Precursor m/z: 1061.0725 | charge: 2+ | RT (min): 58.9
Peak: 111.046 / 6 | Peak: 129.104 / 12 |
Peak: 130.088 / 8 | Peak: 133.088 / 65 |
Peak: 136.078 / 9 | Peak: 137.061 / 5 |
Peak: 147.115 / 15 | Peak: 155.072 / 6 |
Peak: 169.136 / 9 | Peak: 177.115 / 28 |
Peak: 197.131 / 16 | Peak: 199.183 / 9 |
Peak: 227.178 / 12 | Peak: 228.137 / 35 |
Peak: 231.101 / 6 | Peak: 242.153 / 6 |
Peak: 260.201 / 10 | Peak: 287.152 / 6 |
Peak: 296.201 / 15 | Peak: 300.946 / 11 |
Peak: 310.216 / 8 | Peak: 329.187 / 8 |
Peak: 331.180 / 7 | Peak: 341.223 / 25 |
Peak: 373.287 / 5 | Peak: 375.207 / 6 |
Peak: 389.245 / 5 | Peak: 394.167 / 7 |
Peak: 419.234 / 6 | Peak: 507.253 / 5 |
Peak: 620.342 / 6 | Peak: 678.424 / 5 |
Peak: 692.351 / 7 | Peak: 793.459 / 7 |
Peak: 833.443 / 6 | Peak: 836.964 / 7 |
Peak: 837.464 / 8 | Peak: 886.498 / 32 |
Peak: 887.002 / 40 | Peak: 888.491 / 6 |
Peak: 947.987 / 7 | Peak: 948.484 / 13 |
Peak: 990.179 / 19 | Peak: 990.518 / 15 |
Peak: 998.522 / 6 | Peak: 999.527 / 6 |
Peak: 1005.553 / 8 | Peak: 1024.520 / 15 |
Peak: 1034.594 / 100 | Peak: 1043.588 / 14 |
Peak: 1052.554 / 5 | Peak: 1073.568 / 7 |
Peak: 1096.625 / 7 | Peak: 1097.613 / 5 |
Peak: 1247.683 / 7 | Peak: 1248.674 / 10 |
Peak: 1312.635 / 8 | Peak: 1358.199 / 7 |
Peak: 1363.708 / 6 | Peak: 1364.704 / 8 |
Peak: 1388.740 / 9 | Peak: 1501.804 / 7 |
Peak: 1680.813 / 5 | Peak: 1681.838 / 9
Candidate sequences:
#1 LLTEYIDTEHIDSFALIK 90%
Theoretical neutral mass: 2120.1041 Da; Precursor mass error: +12.4 ppm; Bond coverage: 9 of 17; Observed mass: 2120.130 Da
Ion assignments: {"147.12": "y1", "1043.59": "y9", "948.48": "y16^2 M+1", "227.18": "b2", "129.10": "y1-H2O", "260.20": "y2", "199.18": "a2", "1388.74": "y12", "136.08": "Y immonium", "310.22": "b3-H2O", "130.09": "y1-NH3", "1501.80": "y13", "793.46": "y7", "947.99": "y16^2", "620.34": "b5", "678.42": "y6", "1052.55": "precursor-NH3^2", "373.29": "y3"}

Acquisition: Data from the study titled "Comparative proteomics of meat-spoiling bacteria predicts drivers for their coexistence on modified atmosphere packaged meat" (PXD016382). Recorded for this sample: material: bacterial cells; medium: meat simulation medium; time: exponential growth phase. Cleaved with trypsin. Acquisition: HCD on Q Exactive HF-X.